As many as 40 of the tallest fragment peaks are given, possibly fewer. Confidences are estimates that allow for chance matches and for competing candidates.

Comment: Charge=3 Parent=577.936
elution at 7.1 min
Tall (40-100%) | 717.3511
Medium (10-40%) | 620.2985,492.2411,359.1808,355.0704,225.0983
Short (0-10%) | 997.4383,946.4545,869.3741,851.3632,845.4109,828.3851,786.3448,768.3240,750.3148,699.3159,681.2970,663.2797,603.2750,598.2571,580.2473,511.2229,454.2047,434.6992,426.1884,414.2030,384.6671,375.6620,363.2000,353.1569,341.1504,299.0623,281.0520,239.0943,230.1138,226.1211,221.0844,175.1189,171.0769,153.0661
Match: SHQTGSTSTQPQESTR (very strong, 99%)
Modified residues: none
Monoisotopic mass: 1730.7820 Da
Precursor neutral mass: 1730.786 Da
Stretches of unproven order: S1-H2, T7-S8, S14-T15
What each peak is:
- 175.12: y1
- 225.10: b2
- 230.11: internal QT
- 341.15: b7-H2O 2+
- 353.16: b3
- 359.18: y6 2+
- 363.20: y3
- 384.67: b8-H2O 2+
- 414.20: y7-H2O 2+
- 454.20: b4
- 492.24: y4
- 511.22: b5
- 580.25: b6-H2O
- 598.26: b6
- 603.28: y5-NH3
- 620.30: y5
- 681.30: b7-H2O
- 717.35: y6
- 768.32: b8-H2O
- 786.34: b8
- 828.39: y7-NH3
- 845.41: y7
- 869.37: b9-H2O
- 946.45: y8
- 997.44: b10-H2O

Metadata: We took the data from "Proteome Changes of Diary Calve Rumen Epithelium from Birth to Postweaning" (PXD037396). The specimen is from Bos taurus. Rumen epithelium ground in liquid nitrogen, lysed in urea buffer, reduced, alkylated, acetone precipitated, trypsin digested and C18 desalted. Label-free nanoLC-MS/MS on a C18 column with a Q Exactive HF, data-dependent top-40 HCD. The sample: strain: Holstein; material: rumen epithelium. Digestion was done with trypsin. Instrument = Q Exactive HF; fragmentation = HCD.